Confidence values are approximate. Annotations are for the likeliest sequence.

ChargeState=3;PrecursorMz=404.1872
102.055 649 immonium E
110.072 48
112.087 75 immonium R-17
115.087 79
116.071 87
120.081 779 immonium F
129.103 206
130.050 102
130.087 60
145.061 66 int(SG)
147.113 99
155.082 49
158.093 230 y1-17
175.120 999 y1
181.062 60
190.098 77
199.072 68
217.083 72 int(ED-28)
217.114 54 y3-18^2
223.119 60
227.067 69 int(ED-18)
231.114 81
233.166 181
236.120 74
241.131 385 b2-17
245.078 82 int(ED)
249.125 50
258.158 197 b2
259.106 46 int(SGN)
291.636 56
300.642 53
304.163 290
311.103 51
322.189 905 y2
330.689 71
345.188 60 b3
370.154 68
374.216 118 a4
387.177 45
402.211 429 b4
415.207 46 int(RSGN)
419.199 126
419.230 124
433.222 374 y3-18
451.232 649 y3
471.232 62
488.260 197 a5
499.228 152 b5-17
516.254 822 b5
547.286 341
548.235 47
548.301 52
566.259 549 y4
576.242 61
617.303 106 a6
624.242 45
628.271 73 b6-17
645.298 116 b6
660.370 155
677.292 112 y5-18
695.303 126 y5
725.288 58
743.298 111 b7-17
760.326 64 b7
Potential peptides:
1) TRSGNEDEFR (firm, 99%)
Formula: C48H75N17O20; Bonds covered: 8 of 9; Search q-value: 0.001; Observed mass: 1209.540 Da; Cleavage: one end was not made by the enzyme; Order not fixed by the main ion series: T1-R2

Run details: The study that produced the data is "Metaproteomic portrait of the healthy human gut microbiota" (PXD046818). Conditions of this sample: organism: human gut metagenome; material: feces; clinical group: healthy. The protease here was trypsin. Fragmentation was carried out by HCD, with orbitrap as the instrument.